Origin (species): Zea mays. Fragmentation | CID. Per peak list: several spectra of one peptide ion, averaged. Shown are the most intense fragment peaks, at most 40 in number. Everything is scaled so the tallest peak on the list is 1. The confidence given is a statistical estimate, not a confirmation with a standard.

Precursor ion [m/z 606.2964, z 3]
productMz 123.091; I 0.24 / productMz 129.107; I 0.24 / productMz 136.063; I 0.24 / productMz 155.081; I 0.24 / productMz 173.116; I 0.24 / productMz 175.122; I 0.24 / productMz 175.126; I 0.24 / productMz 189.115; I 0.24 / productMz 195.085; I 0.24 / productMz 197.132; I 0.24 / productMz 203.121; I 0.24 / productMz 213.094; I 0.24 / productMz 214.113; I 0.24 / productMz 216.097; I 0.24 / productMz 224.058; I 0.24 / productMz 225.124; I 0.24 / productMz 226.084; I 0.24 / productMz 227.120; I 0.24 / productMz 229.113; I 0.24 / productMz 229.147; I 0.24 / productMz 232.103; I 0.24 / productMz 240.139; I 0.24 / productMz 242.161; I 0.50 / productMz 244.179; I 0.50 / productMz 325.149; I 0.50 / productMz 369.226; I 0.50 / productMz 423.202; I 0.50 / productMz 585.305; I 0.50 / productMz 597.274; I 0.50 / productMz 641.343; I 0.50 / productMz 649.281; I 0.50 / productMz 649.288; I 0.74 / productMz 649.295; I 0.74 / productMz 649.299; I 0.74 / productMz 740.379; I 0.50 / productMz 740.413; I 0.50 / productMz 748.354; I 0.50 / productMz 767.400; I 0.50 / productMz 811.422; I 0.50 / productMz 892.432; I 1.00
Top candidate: DGAKPATVANGSVPEM(ox)EK
Match probability: 90%
Other contenders: none in contention
Molecular formula: C75H125N21O29S
Share of listed intensity explained: 34%
Bond coverage: 7 of 17
Order taken from the database: D1-T7, G11-S12, P14-E15, M16-K18
Fragment assignments: y8 892.432, y5 649.288, y5²⁺ 325.149, y3 423.202, b7 641.343, b8 740.379, y6 748.354, b9 811.422, a3 216.097, b3-H2O 226.084